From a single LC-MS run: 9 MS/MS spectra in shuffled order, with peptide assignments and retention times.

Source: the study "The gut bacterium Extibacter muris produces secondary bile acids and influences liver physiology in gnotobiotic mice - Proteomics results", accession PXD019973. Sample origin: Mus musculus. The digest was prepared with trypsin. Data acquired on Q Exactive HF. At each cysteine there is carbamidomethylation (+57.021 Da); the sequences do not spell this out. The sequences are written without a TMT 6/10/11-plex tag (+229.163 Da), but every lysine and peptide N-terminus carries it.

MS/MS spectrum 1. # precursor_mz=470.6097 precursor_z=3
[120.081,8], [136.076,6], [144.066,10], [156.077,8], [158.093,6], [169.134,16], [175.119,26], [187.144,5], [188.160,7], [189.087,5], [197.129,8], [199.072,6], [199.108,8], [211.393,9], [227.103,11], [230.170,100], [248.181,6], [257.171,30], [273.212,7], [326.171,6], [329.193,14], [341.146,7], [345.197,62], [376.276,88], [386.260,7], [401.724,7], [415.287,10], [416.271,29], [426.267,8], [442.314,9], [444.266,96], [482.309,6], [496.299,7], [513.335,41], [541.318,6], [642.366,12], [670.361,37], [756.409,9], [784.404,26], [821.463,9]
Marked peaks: y1 +K at 376.276; y2 +H at 513.335; y2^2+ at 257.171; b1 +D at 345.197; b2 +V at 444.266; b3 +P at 541.318; b4 +E at 670.361; b5 +N at 784.404; a2 at 416.271; a4 at 642.366; a5 at 756.409; int(VP-CO) at 169.134; int(VP) at 197.129; int(PE-CO) at 199.108; int(PE) at 227.103; int(VPE) at 326.171; int(PEN) at 341.146; tag ion at 230.170
Peptide candidates:
* DVPENLHK, 0.99
RT: 42.9 min

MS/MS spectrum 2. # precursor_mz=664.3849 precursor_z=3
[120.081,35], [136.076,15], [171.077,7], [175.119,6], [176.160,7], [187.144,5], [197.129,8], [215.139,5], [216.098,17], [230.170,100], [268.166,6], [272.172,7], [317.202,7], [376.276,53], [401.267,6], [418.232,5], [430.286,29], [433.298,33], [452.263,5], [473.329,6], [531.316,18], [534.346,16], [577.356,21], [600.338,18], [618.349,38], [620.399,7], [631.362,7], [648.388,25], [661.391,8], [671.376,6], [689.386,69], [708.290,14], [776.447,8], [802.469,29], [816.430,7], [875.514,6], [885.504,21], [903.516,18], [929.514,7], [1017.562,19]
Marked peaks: y1 +K at 376.276; y2 +G at 433.298; y3 +T at 534.346; y4 +N at 648.388; y5 +Q at 776.447; y6 +V at 875.514; b2 +GM at 418.232; b3 +L at 531.316; b4 +S at 618.349; b5 +A at 689.386; b6 +L at 802.469; b7 +T at 903.516; b8 +N at 1017.562; y4-NH3 at 631.362; b4-H2O at 600.338; b5-H2O at 671.376; b7-H2O at 885.504; a5 at 661.391; int(LT-CO) at 187.144; int(LT-H2O) at 197.129; int(LT) at 215.139; int(TN) at 216.098; tag ion at 230.170
Peptide candidates:
* GMLSALTNVVQNTGK, 0.99
RT: 93.3 min

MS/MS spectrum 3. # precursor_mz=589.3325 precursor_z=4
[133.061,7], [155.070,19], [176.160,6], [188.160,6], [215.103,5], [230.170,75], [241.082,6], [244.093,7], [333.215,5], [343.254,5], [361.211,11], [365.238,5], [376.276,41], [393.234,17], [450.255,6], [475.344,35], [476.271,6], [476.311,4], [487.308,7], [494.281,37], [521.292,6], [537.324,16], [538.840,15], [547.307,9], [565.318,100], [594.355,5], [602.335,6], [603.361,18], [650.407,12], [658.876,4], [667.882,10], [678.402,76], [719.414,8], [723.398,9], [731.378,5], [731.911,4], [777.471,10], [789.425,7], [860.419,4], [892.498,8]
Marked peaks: y1 +K at 376.276; y2 +V at 475.344; y4 +ED at 719.414; y5^2+ +K at 538.840; y6^2+ +E at 603.361; y7^2+ +E at 667.882; y8^2+ +Q at 731.911; y9^2+ +D at 789.425; b1 +Y at 393.234; b2 +T at 494.281; b3 +A at 565.318; b4 +L at 678.402; b5 +V at 777.471; b6 +D at 892.498; y6-H2O^2+ at 594.355; y7-H2O^2+ at 658.876; y8-NH3^2+ at 723.398; b2-H2O at 476.271; b3-H2O at 547.307; a1 at 365.238; a3 at 537.324; a4 at 650.407; int(VD) at 215.103; int(DQ) at 244.093; int(EK) at 487.308; int(KED) at 602.335; int(EKED) at 731.378; tag ion at 230.170
Peptide candidates:
* YTALVDQEEKEDVK, 0.99
RT: 63.1 min

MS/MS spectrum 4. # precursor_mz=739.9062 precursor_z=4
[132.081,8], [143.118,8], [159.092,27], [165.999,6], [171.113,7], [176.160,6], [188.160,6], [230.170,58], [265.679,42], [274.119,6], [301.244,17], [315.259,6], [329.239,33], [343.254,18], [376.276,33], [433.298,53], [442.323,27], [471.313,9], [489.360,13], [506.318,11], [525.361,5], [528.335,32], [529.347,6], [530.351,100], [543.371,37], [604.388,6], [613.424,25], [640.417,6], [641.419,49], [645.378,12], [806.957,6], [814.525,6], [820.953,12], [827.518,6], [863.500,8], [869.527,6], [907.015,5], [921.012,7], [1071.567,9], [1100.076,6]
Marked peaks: y1 +K at 376.276; y2 +G at 433.298; y3 +P at 530.351; y3^2+ at 265.679; y4 +D at 645.378; b1 +V at 329.239; b2 +L at 442.323; b3 +T at 543.371; b6 +PTQ at 869.527; b13^2+ at 820.953; b15^2+ +IS at 921.012; b17^2+ +WD at 1071.567; b18^2+ +G at 1100.076; b3-H2O at 525.361; a1 at 301.244; int(GL-CO) at 143.118; int(GL) at 171.113; int(SW) at 274.119; W immonium at 159.092; tag ion at 230.170
Peptide candidates:
* VLTPTQVMNRPSSISWDGLDPGK, 0.99
RT: 86.6 min

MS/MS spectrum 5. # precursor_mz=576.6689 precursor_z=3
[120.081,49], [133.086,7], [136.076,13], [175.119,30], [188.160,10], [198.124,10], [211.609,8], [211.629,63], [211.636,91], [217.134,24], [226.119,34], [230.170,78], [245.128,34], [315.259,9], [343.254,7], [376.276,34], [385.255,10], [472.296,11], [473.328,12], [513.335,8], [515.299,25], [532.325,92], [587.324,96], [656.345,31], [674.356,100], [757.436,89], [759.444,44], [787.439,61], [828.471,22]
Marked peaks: y1 +R at 175.119; y4 +PFL at 532.325; y6 +PQ at 757.436; y7 +A at 828.471; b1 +L at 343.254; b2 +E at 472.296; b3 +D at 587.324; b4 +S at 674.356; b5 +L at 787.439; y4-NH3 at 515.299; b4-H2O at 656.345; a1 at 315.259; a5 at 759.444; int(PQ-CO) at 198.124; int(PF-CO) at 217.134; int(PQ) at 226.119; int(PF) at 245.128; F immonium at 120.081; tag ion at 230.170
Peptide candidates:
* LEDSLLAPQPFLR, 0.99
RT: 94.6 min

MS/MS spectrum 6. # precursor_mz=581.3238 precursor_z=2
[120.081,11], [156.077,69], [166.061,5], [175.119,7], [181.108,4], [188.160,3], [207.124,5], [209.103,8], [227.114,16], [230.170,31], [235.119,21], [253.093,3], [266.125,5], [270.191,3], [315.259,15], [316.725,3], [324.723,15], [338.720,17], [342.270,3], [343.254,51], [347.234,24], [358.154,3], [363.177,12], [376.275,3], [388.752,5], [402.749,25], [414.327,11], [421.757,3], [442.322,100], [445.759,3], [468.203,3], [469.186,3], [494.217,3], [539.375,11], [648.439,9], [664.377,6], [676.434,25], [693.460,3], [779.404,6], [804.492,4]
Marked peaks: y1 +H at 156.077; y2 +A at 227.114; y3 +M at 358.154; b1 +L at 343.254; b2 +V at 442.322; b3 +P at 539.375; b4 +H at 676.434; b4^2+ at 338.720; b5 +Q at 804.492; b5^2+ at 402.749; y2-H2O at 209.103; y4-H2O at 468.203; y4-NH3 at 469.186; a1 at 315.259; a2 at 414.327; a4 at 648.439; int(PH-CO) at 207.124; int(PH) at 235.119; int(HQ) at 266.125; int(PHQ) at 363.177; int(PHQM) at 494.217; tag ion at 230.170
Peptide candidates:
* LVPHQMAH, 0.99
RT: 35.2 min

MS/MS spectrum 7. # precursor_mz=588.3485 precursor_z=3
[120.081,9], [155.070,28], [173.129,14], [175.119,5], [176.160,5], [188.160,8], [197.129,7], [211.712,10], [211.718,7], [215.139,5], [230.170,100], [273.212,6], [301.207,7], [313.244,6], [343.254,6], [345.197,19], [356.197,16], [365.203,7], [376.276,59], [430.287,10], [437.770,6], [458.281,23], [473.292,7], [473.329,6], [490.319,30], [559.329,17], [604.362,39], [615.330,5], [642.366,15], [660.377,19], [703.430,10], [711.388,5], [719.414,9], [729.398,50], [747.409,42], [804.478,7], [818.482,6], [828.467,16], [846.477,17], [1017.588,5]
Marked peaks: y1 +K at 376.276; y2 +N at 490.319; y3 +N at 604.362; y4 +V at 703.430; y5 +T at 804.478; b1 +D at 345.197; b2 +I at 458.281; b3 +T at 559.329; b4 +T at 660.377; b5 +S at 747.409; b6 +V at 846.477; y2-NH3 at 473.292; b4-H2O at 642.366; b5-H2O at 729.398; b6-H2O at 828.467; a2 at 430.287; a5 at 719.414; a6 at 818.482; int(IT-H2O) at 197.129; int(IT) at 215.139; tag ion at 230.170
Peptide candidates:
* DITTSVLTVNNK, 0.99
RT: 70.4 min

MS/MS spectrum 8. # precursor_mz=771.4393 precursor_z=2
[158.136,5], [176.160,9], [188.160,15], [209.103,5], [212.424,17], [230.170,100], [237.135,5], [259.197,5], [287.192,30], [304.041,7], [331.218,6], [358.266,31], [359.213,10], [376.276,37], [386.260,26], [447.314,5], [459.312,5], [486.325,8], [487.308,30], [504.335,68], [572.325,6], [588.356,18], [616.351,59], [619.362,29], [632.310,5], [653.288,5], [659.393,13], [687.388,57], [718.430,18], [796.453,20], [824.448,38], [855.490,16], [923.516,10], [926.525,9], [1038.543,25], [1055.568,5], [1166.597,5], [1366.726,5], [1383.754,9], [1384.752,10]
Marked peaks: y1 +K at 376.276; y2 +Q at 504.335; y3 +D at 619.362; y4 +V at 718.430; y5 +H at 855.490; y6 +A at 926.525; y7 +E at 1055.568; b1 +G at 287.192; b2 +V at 386.260; b3 +T at 487.308; b4 +E at 616.351; b5 +A at 687.388; b6 +H at 824.448; b7 +V at 923.516; b8 +D at 1038.543; b9 +Q at 1166.597; y2-H2O at 486.325; a1 at 259.197; a2 at 358.266; a3 at 459.312; a4 at 588.356; a5 at 659.393; a6 at 796.453; int(AH) at 209.103; int(HV) at 237.135; tag ion at 230.170
Peptide candidates:
* GVTEAHVDQK, 0.99
RT: 33.5 min

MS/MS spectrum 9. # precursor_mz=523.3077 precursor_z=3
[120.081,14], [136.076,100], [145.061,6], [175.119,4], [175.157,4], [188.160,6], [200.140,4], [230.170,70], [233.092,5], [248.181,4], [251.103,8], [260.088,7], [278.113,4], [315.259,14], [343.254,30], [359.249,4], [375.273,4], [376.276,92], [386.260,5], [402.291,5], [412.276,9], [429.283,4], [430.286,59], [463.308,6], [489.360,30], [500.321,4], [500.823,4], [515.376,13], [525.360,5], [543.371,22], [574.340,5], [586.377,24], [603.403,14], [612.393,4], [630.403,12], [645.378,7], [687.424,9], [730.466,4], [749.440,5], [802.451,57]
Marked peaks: y1 +K at 376.276; y2 +L at 489.360; y3 +N at 603.403; b1 +L at 343.254; b2 +S at 430.286; b3 +I at 543.371; b4 +S at 630.403; b5 +G at 687.424; b6 +D at 802.451; y1-NH3 at 359.249; y3-NH3 at 586.377; y4-NH3 at 749.440; b2-H2O at 412.276; b3-H2O at 525.360; b4-H2O at 612.393; a1 at 315.259; a2 at 402.291; a3 at 515.376; int(SG) at 145.061; int(SGD) at 260.088; int(YN) at 278.113; Y immonium at 136.076; tag ion at 230.170
Peptide candidates:
* LSISGDYNLK, 0.99
RT: 73.0 min